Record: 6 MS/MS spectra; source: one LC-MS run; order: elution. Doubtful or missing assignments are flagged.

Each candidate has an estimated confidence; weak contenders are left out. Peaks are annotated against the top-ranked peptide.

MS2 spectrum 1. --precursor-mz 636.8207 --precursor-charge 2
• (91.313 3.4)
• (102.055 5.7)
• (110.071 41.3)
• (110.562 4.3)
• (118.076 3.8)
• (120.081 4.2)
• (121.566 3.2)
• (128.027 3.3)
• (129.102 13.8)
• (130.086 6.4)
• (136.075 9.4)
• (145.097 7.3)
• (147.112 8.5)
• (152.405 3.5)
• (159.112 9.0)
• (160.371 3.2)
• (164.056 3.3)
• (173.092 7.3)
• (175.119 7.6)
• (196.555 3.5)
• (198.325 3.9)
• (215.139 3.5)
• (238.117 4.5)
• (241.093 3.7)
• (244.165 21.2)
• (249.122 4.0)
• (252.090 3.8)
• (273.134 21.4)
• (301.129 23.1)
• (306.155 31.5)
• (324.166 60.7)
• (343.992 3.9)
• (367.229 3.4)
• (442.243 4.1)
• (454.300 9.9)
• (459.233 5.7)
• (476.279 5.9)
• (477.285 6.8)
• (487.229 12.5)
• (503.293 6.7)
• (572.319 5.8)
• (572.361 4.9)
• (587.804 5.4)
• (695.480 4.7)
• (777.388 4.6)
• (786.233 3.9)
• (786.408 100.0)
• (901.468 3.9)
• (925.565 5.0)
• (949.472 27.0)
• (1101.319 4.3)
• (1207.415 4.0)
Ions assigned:
y(8) 786.408
b(3) 324.166
immonium H 110.071
b(3)-H2O 306.155
y(9) 949.472
int(HY) 301.129
int(HY-CO) 273.134
b(4) 487.229
immonium Y 136.075
a(2) 159.112
y(1) 175.119
y(5) 503.293
a(4) 459.233
immonium E 102.055
Peptide: SVHYPGEAVGTR (90%)
Source protein: glutamine--fructose-6-phosphate transaminase (isomerizing) (GFPT1, A0A671UJ77)

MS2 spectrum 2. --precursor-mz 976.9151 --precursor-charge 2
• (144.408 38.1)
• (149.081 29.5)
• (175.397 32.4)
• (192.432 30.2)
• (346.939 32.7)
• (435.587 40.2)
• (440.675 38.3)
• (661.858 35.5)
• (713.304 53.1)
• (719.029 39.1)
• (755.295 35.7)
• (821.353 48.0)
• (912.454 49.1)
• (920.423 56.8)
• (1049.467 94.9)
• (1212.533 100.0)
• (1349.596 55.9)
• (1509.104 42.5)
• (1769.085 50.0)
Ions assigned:
y(10) 1212.533
y(9) 1049.467
y(8) 920.423
y(11) 1349.596
y(7) 821.353
Peptide: VDC[+57.0215]TQHYEVC[+57.0215]SENGVR (90%)
Source protein: protein disulfide-isomerase (TXNDC5, A0A671VRA8)

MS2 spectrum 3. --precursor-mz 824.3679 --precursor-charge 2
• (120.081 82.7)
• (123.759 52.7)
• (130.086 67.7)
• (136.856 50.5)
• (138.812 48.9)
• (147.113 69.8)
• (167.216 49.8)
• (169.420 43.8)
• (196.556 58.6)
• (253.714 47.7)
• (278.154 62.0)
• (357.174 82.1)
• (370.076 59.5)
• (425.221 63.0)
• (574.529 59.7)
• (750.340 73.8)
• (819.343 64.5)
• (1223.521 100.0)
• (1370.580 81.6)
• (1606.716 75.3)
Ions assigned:
b(10) 1223.521
immonium F 120.081
b(11) 1370.580
b(6) 750.340
y(1) 147.113
y(1)-NH3 130.086
y(3) 425.221
y(2) 278.154
Peptide: SDREYVTQEDFMK (90%)
Source protein: 26S proteasome regulatory subunit 10B (PSMC6, A0A671TXD8)

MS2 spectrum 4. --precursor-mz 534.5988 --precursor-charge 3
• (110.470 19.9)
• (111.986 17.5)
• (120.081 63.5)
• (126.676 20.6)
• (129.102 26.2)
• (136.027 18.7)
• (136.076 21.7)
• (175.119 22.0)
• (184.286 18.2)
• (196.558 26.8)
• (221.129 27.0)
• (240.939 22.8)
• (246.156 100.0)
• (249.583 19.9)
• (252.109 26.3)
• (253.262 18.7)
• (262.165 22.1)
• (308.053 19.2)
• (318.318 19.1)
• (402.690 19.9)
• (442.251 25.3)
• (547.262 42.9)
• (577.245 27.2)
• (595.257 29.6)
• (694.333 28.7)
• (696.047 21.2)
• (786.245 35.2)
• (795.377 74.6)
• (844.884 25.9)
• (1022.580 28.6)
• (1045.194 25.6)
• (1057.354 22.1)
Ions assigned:
y(2) 246.156
y(6) 795.377
immonium F 120.081
y(4) 547.262
b(8) 595.257
y(5) 694.333
b(8)-H2O 577.245
b(3) 252.109
y(1) 175.119
Peptide: GHGAGGASIVTFWDAR (90%)

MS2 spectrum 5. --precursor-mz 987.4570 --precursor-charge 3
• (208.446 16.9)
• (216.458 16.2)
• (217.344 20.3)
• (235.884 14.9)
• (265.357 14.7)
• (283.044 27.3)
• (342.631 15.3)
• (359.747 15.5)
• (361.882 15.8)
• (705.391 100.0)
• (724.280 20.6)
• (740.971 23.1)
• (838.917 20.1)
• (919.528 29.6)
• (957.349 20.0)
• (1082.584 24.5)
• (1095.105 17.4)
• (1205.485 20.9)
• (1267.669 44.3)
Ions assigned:
y(6) 705.391
y(11) 1267.669
y(8) 919.528
y(9) 1082.584
b(13)^2+ 724.280
Peptide: FAVEDHDSTSDNEFVGQYTLPFNSLK (60%) or another sequence or form (40%)

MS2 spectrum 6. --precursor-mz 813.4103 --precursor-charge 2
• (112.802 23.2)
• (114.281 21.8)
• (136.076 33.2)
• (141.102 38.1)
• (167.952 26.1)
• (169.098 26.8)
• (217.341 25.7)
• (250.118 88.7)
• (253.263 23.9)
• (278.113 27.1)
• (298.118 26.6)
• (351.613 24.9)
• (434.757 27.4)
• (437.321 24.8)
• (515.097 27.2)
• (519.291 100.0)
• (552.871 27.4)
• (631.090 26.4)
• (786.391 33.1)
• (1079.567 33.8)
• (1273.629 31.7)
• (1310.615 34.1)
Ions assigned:
y(4) 519.291
a(2) 250.118
y(8) 1079.567
immonium Y 136.076
b(2) 278.113
Peptide: NYPATFWLNPQFK (90%)

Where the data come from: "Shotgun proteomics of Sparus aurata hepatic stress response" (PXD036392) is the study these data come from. The material is from Sparus aurata. Experimental condition: material: liver; trial: net handling; time: 45 days. The protease used was trypsin. Source instrument: Q Exactive.